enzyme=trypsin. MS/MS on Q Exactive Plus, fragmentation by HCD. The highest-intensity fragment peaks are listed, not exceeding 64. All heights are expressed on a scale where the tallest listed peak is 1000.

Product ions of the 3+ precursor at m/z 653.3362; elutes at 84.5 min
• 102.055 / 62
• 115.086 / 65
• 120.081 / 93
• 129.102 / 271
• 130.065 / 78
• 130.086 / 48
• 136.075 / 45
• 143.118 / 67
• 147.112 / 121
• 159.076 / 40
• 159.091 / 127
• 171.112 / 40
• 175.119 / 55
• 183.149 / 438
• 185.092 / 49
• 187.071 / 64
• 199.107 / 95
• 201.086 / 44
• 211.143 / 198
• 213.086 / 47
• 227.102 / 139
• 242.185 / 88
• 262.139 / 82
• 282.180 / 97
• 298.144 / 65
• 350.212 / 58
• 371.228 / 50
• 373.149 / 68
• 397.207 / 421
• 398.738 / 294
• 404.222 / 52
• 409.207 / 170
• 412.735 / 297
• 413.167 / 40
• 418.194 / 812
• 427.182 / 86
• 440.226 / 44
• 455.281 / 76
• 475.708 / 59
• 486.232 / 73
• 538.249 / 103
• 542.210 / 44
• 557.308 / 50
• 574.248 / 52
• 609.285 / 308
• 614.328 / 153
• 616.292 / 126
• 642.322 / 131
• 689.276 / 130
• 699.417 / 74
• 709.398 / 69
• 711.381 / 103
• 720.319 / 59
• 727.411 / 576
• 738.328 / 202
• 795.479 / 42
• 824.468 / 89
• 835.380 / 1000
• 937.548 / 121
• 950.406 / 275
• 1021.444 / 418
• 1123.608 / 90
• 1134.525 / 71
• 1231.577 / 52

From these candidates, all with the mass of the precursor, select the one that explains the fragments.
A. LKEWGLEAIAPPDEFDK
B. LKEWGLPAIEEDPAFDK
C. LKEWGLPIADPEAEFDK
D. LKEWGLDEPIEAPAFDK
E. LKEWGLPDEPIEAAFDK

Option C: LKEWGLPIADPEAEFDK.

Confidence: confident
Identified fragments: y1 147.112, y2 262.139, y3 409.207, y4 538.249, y5 609.285, y6 738.328, y7 835.380, y7^2+ 418.194, y8 950.406, y8^2+ 475.708, y9 1021.444, y10 1134.525, y11 1231.577, y11^2+ 616.292, b2 242.185, b3 371.228, b4 557.308, b5 614.328, b6 727.411, b7 824.468, b7^2+ 412.735, b8 937.548, b10 1123.608, y1-H2O 129.102, y1-NH3 130.086, y6-H2O 720.319, b6-H2O 709.398, b7-NH3^2+ 404.222, a6 699.417, internal-GL-CO 143.118, internal-AD-CO 159.076, internal-GL 171.112, internal-LP-CO 183.149, internal-DP-CO 185.092, internal-AD 187.071, internal-PE-CO 199.107, internal-EA 201.086, internal-LP 211.143, internal-DP 213.086, internal-PE 227.102, internal-PIA 282.180, internal-EWG 373.149, internal-PIAD 397.207, internal-ADPE 413.167, internal-PEAE 427.182, internal-EWGL 486.232, internal-PEAEF 574.248, internal-PEAEFD 689.276, imm(E) 102.055, imm(F) 120.081, imm(W) 159.091